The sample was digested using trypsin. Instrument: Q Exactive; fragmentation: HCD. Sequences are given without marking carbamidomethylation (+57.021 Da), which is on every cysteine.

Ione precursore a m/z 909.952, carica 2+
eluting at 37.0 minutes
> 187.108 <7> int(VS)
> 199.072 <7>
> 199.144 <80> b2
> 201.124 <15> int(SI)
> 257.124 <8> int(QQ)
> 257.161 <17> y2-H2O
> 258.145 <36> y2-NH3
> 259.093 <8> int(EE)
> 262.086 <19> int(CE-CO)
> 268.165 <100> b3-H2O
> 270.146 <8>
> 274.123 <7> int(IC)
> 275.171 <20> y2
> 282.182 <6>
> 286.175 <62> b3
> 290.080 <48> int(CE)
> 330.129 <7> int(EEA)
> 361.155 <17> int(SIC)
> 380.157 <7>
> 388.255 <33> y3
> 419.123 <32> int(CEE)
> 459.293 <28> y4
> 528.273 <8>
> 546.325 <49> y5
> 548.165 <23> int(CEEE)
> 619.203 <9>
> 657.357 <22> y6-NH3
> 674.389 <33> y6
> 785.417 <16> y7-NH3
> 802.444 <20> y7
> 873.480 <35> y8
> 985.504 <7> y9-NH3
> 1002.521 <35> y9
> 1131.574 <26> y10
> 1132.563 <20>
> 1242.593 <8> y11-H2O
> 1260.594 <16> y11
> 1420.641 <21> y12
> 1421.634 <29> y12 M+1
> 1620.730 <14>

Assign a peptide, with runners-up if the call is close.
VVSICEEEAQQSALQK (0.99)

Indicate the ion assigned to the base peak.
The signal at m/z 268.165 is annotated b3-H2O: the first 3 residues (VVS), charge 1+ after loss of water.

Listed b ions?
b2 and b3.